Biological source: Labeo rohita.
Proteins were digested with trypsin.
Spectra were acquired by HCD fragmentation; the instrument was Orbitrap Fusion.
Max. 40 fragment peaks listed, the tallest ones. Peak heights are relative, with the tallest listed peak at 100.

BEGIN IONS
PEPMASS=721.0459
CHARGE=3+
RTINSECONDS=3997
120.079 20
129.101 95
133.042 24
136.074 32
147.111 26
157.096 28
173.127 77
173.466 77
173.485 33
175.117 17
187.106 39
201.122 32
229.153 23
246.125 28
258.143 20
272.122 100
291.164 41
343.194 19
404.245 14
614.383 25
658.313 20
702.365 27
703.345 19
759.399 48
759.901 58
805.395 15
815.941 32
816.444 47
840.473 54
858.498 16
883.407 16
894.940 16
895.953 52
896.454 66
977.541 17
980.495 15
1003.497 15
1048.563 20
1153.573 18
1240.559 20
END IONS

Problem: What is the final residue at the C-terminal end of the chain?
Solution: It is lysine (K).

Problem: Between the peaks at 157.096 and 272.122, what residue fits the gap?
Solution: Difference 115.026, in line with aspartate (D) (residue mass 115.027).

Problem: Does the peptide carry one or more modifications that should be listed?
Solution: Yes, modified as follows: carbamidomethylation on C5.

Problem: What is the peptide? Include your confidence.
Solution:
1. GVDVC[Carbamidomethyl]INNAGLAHPEPLLSGK (90%)

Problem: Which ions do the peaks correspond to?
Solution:
- y1 +K, 147.111
- y3 +SG, 291.164
- y4 +L, 404.245
- y6 +PL, 614.383
- y8 +PE, 840.473
- y9 +H, 977.541
- y10 +A, 1048.563
- y15^2, 759.399
- y16^2 +I, 815.941
- y17^2 +C[Carbamidomethyl], 895.953
- b2 +GV, 157.096
- b3 +D, 272.122
- y2-NH3, 187.106
- a2, 129.101
- internal LS-CO, 173.127
- internal LS, 201.122
- internal LSG, 258.143
- imm(C(cam)), 133.042
- y15^2+i, 759.901
- y16^2+i, 816.444
- y17^2+i, 896.454